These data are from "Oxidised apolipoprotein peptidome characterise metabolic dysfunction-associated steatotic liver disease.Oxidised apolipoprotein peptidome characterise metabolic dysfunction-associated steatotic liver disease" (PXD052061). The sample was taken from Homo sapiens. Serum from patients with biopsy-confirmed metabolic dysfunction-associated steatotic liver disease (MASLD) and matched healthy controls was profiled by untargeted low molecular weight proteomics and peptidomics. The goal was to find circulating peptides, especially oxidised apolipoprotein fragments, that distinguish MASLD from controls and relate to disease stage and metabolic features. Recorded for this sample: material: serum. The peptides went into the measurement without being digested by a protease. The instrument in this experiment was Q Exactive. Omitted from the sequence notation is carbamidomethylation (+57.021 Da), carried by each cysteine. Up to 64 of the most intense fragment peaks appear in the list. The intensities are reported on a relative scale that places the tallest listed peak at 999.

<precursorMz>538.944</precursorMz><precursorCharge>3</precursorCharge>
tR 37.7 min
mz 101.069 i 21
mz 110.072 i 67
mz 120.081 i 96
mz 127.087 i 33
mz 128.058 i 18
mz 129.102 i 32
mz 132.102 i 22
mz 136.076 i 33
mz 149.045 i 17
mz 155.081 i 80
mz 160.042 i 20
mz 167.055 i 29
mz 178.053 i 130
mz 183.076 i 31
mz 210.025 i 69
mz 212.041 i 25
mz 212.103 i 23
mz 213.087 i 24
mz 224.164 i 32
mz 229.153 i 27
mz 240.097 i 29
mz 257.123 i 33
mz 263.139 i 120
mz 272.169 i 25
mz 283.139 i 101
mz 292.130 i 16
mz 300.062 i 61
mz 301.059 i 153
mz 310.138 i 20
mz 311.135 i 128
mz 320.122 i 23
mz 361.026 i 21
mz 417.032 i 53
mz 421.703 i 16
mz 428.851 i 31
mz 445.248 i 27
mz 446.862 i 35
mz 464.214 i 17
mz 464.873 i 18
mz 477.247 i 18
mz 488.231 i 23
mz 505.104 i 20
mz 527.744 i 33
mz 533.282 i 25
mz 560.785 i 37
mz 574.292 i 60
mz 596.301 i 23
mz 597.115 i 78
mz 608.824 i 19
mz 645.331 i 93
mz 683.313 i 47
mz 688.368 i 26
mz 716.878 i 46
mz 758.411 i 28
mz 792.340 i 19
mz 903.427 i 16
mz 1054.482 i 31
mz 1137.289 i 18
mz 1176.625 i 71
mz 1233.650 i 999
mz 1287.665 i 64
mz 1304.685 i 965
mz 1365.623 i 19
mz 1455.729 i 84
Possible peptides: {"(-17.03)-QAGAAGSRMNFRPGVL": "probable, 90%"}
Modifications: cyclisation to pyroglutamate on the N-terminus
Elemental formula: C69H111N23O20S
Calculated mass: 1613.8096 Da
Intensity explained: 59%
Cleavages seen: 6 of 15
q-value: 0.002
Measured neutral mass: 1613.810 Da
Marked peaks: 132.10 y1 +L, 1176.63 y10, 1233.65 y11 +G, 1304.69 y12 +A, 688.37 y13^2+ +A, 716.88 y14^2+ +G, 183.08 b2 +(-17.03)-QA, 240.10 b3 +G, 311.14 b4 +A, 1287.67 y12-17, 155.08 a2, 212.10 a3, 283.14 a4, 257.12 GAAG internal, 101.07 Imm-Q, 120.08 Imm-F